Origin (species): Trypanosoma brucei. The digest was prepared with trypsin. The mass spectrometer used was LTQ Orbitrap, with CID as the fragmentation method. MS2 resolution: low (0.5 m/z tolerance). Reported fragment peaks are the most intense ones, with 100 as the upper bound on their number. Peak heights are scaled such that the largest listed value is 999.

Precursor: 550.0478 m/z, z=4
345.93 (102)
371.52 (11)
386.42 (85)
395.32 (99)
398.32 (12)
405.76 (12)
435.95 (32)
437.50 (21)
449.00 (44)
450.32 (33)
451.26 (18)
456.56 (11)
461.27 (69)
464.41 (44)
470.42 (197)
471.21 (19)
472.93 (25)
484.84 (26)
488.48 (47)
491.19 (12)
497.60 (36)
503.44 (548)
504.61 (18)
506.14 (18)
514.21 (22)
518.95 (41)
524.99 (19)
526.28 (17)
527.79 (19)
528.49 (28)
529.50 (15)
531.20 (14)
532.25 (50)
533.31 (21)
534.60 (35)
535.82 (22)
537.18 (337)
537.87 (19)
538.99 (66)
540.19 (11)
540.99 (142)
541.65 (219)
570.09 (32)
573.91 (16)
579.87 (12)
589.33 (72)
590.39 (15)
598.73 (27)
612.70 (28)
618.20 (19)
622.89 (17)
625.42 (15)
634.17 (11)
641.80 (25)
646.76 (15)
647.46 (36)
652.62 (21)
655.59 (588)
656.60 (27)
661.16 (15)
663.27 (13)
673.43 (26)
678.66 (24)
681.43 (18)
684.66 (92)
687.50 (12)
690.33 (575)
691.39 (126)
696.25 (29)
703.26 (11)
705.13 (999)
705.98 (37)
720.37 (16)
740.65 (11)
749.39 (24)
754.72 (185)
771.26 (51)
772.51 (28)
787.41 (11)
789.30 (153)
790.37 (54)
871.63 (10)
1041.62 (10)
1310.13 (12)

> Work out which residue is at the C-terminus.
Lysine, written K.

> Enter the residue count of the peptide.
Peptide length = 20 residues.

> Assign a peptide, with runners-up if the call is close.
KTYPHLEVVAGNVVTQDQAK, probability 99%

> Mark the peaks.
y4 (461.27); y5 +Q (589.33); y6 +T (690.33); y6 2+ (345.93); y7 +V (789.30); y7 2+ (395.32); b8 2+ (484.84); b12 2+ (655.59); b13 2+ +V (705.13); b13 3+ (470.42); b14 2+ +V (754.72); b14 3+ (503.44); b15 3+ +T (537.18); b19 3+ or y19-H2O 3+ (684.66); y5 isotope (590.39); y6 isotope (691.39); y7 isotope (790.37)

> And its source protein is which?
Inosine-5'-monophosphate dehydrogenase (P50098), residues 286 to 305.